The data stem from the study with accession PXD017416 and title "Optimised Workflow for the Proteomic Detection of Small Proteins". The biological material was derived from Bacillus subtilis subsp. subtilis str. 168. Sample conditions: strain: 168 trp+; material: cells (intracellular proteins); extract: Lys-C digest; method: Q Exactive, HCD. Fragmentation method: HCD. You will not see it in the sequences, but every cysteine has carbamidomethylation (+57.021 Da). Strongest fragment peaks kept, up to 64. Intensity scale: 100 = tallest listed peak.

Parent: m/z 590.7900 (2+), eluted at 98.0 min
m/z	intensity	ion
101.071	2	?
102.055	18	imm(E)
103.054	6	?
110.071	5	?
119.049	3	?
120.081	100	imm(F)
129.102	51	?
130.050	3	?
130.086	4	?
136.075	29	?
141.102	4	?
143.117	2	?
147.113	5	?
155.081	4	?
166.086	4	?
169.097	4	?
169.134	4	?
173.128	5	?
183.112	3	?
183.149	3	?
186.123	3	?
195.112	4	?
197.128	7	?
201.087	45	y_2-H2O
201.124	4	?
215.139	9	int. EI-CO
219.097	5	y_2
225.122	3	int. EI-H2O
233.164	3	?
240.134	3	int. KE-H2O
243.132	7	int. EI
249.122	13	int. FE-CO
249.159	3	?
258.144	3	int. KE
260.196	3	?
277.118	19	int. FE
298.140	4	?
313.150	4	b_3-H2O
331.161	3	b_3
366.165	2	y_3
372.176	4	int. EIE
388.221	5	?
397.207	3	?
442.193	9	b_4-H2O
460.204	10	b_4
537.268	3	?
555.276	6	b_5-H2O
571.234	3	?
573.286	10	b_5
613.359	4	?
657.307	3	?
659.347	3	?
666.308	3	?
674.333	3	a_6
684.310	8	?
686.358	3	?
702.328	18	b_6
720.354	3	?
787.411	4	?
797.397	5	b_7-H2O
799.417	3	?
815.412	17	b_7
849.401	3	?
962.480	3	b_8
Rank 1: DSKEIEIFEA
Assignment confidence: almost certain
Modifications: none; Error: -0.4 ppm; Explained intensity: 59%; Cleavages seen: 6 of 9; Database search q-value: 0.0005; Protein's organism: Bacillus subtilis; Observed mass: 1179.565 Da; Specificity: one end was not made by the enzyme; Residues the ladder does not order: D1-K3, E9-A10